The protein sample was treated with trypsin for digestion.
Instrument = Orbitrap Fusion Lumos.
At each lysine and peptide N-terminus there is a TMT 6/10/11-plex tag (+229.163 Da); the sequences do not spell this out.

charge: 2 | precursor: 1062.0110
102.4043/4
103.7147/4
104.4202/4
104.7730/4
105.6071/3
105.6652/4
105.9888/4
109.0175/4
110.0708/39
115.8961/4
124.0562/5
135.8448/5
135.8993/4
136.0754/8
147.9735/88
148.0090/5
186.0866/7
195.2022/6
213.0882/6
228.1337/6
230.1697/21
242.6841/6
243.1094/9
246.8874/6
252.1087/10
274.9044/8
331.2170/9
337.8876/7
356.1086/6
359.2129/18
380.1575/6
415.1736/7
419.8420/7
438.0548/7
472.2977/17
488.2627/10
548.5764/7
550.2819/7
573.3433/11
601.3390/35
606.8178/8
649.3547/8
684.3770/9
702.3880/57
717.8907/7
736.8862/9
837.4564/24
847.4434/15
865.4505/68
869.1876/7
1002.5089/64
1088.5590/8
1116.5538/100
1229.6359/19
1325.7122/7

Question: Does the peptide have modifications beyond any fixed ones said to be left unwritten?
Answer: Modifications to report: none.

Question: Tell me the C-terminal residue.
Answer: The residue is phenylalanine (F).

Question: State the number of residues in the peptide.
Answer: The peptide is 16 residues long.

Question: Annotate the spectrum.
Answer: b1 +E at 359.2129; b2 +I at 472.2977; b3 +E at 601.3390; b4 +T at 702.3880; b5 +Y at 865.4505; b6 +H at 1002.5089; b7 +N at 1116.5538; b8 +L at 1229.6359; b4-H2O at 684.3770; b5-H2O at 847.4434; a1 at 331.2170; a3 at 573.3433; a5 at 837.4564; a7 at 1088.5590; int. GQ at 186.0866; int. NL at 228.1337; int. GGQ at 243.1094; int. HN at 252.1087; int. YHN at 415.1736; immonium H at 110.0708; immonium Y at 136.0754; tag ion at 230.1697

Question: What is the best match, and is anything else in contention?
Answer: EIETYHNLLEGGQEDF - very high, 99%

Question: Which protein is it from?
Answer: Keratin, type I cytoskeletal 9 (KRT9, P35527, Homo sapiens), residues 450 to 465.

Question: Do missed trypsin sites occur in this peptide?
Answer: It has none.

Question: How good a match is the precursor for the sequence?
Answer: Since the calculated m/z is 1062.0102, the error works out to +0.8 ppm.

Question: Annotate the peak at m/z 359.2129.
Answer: It is b1 at m/z 359.2129: the first residue (E), charge 1+.